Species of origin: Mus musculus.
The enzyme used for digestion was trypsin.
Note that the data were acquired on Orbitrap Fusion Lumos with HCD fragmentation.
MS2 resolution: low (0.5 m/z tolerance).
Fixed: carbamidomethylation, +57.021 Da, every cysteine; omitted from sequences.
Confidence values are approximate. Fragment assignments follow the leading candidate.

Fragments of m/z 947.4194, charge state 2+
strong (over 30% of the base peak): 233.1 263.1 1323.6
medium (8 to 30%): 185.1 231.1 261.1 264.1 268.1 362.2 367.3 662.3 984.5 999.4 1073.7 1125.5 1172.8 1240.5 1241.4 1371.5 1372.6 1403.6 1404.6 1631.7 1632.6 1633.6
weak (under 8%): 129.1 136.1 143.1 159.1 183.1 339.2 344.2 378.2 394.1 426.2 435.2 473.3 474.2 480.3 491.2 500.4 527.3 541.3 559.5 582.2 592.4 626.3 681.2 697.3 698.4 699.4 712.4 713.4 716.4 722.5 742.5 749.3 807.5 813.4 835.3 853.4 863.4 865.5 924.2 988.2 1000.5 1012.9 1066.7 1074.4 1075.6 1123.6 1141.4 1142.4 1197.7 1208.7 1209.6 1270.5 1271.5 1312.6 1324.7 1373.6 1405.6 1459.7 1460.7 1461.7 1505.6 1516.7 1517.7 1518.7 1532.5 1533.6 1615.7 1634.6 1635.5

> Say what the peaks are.
- 263.1: y2 +PF
- 378.2: y3 +D
- 435.2: y4 +G
- 582.2: y5 +F
- 697.3: y6 +D
- 853.4: y7 +R
- 1125.5: y10 +NSA
- 1240.5: y11 +D
- 1403.6: y12 +Y
- 1532.5: y13 +E
- 1633.6: y14 +T
- 261.1: b2 +FI
- 362.2: b3 +T
- 491.2: b4 +E
- 1312.6: b11
- 1459.7: b12 +F
- 1516.7: b13 +G
- 1631.7: b14 +D
- 835.3: y7-H2O
- 1615.7: y14-H2O
- 344.2: b3-H2O
- 473.3: b4-H2O
- 233.1: a2
- 626.3: a5
- 136.1: imm. Y
- 1241.4: y11 isotope
- 1404.6: y12 isotope
- 1460.7: b12 isotope
- 1632.6: b14 isotope
- 1634.6: y14 isotope

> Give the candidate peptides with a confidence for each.
FITEYDNSARDFGDPF [99%]

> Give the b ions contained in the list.
b2, b3, b4, b11, b12, b13 and b14.

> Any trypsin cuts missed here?
Yes, 1: after R10.

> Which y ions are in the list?
y2, y3, y4, y5, y6, y7, y10, y11, y12, y13 and y14.